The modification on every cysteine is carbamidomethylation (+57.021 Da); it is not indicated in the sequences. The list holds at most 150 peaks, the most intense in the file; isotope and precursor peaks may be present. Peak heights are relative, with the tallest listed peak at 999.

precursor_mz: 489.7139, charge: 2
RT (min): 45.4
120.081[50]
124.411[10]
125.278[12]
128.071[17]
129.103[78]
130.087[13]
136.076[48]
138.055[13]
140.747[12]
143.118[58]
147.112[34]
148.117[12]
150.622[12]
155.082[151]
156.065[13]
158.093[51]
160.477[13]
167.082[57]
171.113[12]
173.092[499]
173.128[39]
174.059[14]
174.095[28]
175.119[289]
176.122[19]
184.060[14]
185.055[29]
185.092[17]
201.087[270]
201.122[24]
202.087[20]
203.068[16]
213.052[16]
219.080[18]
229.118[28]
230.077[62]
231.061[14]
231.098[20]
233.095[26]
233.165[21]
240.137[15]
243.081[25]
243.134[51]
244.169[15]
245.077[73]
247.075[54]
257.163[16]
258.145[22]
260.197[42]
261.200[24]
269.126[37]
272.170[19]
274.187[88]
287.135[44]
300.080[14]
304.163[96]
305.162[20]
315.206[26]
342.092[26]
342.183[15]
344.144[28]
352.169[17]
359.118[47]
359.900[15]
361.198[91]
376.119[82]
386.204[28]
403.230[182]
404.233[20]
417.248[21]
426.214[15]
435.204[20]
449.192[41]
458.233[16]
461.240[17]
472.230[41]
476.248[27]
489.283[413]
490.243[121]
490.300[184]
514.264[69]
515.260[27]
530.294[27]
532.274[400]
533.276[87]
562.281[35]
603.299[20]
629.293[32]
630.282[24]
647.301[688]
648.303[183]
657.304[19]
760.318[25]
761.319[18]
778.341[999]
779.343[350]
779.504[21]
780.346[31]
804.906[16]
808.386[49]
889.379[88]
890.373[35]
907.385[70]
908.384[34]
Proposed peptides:
* AEMDEVER	99%
Elemental formula: C38H63N11O17S; Calculated mass: 977.4124 Da; Explained intensity: 64%; Bonds covered: 7 of 7; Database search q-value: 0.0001; Protein match: Protein diaphanous homolog 1 (DIAPH1, O60610); Protein positions: 287-294; Protein's organism: Homo sapiens; Order not fixed by the main ion series: none
Fragment assignments: 778.341: y(6), 647.301: y(5), 173.092: a(2), 532.274: y(4), 779.343: y(6) isotope, 175.119: y(1), 201.087: b(2), 648.303: y(5) isotope, 403.230: y(3), 304.163: y(2), 889.379: y(7)-H2O, 533.276: y(4) isotope, 376.119: int. EMD, 245.077: int. DE, 907.385: y(7), 514.264: y(4)-H2O, 247.075: int. MD, 158.093: y(1)-NH3, 287.135: y(2)-NH3, 908.384: y(7) isotope, 629.293: y(5)-H2O, 780.346: y(6) 2nd isotope, 174.095: a(2) isotope, 386.204: y(3)-NH3, 229.118: int. EV, 344.144: int. DEV, 201.122: int. EV-CO, 404.233: y(3) isotope, 176.122: y(1) isotope, 219.080: int. MD-CO

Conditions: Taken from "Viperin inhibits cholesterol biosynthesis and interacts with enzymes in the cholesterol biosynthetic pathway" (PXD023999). The sample derives from Homo sapiens. Sample conditions: strain: HEK293T; material: cells; genotype: 3x-FLAG-viperin overexpression; treatment: anti-FLAG pull-down; extract: anti-FLAG immunoprecipitation. The protease here was trypsin. Instrument: Orbitrap Fusion, HCD.